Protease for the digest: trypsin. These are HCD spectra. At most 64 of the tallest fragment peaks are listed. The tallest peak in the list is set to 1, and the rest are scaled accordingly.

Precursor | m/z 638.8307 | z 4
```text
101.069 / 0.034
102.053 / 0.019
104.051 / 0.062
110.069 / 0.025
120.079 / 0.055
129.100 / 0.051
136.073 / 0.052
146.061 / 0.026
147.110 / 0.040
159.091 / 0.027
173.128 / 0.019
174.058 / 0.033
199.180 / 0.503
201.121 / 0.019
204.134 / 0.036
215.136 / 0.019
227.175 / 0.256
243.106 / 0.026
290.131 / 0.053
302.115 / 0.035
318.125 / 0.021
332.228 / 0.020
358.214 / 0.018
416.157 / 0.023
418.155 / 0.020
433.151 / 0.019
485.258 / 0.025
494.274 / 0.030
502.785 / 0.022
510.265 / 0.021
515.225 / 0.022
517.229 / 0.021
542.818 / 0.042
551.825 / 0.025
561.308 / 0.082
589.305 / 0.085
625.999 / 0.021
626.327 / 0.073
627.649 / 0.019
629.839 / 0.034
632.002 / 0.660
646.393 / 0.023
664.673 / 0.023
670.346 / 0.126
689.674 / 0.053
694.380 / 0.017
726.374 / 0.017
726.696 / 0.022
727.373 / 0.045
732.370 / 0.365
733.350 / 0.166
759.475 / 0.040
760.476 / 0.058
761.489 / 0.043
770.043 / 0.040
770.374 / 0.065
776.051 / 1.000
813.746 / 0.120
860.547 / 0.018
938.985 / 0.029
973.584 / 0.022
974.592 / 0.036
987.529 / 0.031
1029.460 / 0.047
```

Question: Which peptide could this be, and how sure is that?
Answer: LIMWDPDRYGTTVPYTSRRPK 98%

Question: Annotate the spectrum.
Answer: 104.051 [Imm-M], 136.073 [Imm-Y], 147.110 [y1+], 159.091 [Imm-W], 199.180 [a2+], 215.136 [y5+++], 227.175 [b2+], 290.131 [internal-MW-CO], 302.115 [internal-WD], 318.125 [internal-MW], 358.214 [b3+], 433.151 [internal-MWD], 494.274 [y8-NH3++], 502.785 [y8++], 561.308 [y14+++], 632.002 [y16+++], 670.346 [y17+++], 732.370 [y18+++], 776.051 [y19+++], 813.746 [y20+++], 938.985 [y16-NH3++], 987.529 [y8-NH3+]